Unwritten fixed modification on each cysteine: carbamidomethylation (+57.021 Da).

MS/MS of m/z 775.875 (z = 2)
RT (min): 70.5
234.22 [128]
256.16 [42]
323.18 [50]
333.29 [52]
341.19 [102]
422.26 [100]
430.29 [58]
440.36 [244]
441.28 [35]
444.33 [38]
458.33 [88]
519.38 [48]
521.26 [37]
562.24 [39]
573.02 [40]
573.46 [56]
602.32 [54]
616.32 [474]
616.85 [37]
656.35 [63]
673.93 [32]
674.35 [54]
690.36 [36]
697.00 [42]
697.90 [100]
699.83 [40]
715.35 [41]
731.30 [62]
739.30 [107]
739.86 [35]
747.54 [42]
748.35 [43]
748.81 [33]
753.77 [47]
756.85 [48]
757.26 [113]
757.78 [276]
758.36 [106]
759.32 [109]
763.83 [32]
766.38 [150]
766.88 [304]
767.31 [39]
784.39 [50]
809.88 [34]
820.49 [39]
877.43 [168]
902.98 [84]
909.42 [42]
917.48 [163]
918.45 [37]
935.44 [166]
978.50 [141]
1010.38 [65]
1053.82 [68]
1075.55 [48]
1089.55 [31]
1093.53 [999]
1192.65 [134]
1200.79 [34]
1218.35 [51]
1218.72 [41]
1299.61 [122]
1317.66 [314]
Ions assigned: [(234.22, "y2"), (333.29, "y3"), (341.19, "b4-H2O"), (430.29, "a5"), (440.36, "b5-H2O"), (458.33, "b5"), (519.38, "y4"), (573.46, "b6"), (616.32, "y5"), (656.35, "b7-H2O"), (674.35, "b7"), (697.90, "y12++"), (757.26, "b8-H2O"), (759.32, "y6-NH3"), (766.88, "precursor-H2O++"), (877.43, "y7"), (917.48, "b9-H2O"), (918.45, "b9-H2O 13C"), (935.44, "b9"), (978.50, "y8"), (1075.55, "y9-H2O"), (1093.53, "y9"), (1192.65, "y10"), (1299.61, "b12-H2O"), (1317.66, "b12")]
Candidate peptides:
1. GVTTVDTTCPWVSK, probability 0.99
Explained intensity: 66%
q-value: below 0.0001
Source protein: 4-hydroxy-3-methylbut-2-enyl diphosphate reductase (AB1Y20_023060, A0AB34JCY7)
Location: 210-223
Taxon: Prymnesium parvum
Measured neutral mass: 1549.735 Da
Residues whose order the peaks leave open: G1-V2, T8-C9, S13-K14

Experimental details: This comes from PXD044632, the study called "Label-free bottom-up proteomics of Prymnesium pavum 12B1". Sample: Prymnesium parvum. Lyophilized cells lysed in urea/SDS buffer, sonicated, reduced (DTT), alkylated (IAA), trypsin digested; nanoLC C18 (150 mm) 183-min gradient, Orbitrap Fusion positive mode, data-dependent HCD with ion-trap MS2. The sample: strain: 12B1; material: lyophilized cell pellet; extract: tryptic peptides (urea/SDS lysate). The protease here was trypsin. Setup: Orbitrap Fusion, CID. Fragments were measured at unit resolution, so match them within 0.5 m/z.